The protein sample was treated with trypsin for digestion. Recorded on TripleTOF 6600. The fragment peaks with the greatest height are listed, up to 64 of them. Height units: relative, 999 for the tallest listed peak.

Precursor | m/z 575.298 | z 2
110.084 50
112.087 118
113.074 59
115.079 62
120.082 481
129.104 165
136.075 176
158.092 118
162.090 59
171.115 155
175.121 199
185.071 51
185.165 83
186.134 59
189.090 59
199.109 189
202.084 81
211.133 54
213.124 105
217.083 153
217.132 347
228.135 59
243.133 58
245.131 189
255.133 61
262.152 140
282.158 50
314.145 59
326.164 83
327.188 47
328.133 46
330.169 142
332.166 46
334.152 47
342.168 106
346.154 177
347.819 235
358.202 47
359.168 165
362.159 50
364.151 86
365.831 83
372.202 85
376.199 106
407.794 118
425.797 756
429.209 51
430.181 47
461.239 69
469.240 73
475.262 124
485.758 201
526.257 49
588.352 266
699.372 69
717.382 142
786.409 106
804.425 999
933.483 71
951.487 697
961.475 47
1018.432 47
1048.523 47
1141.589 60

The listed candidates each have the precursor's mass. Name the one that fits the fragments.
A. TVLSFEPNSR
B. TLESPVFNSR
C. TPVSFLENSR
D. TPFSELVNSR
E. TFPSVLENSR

Choose D, TPFSELVNSR.

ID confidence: 99%
Peak assignments:
| m/z | ion |
|---|---|
| 112.087 | R-NH3 immonium |
| 120.082 | F immonium |
| 158.092 | y(1)-NH3+ |
| 171.115 | a(2)+ |
| 175.121 | y(1)+ |
| 199.109 | b(2)+ |
| 202.084 | NS internal |
| 217.083 | SE internal |
| 217.132 | PF-CO internal |
| 243.133 | EL internal |
| 245.131 | PF internal |
| 262.152 | y(2)+ |
| 330.169 | SEL internal |
| 359.168 | y(3)-NH3+ |
| 364.151 | FSE internal |
| 376.199 | y(3)+ |
| 475.262 | y(4)+ |
| 588.352 | y(5)+ |
| 699.372 | y(6)-H2O+ |
| 717.382 | y(6)+ |
| 786.409 | y(7)-H2O+ |
| 804.425 | y(7)+ |
| 933.483 | y(8)-H2O+ |
| 951.487 | y(8)+ |
| 1048.523 | y(9)+ |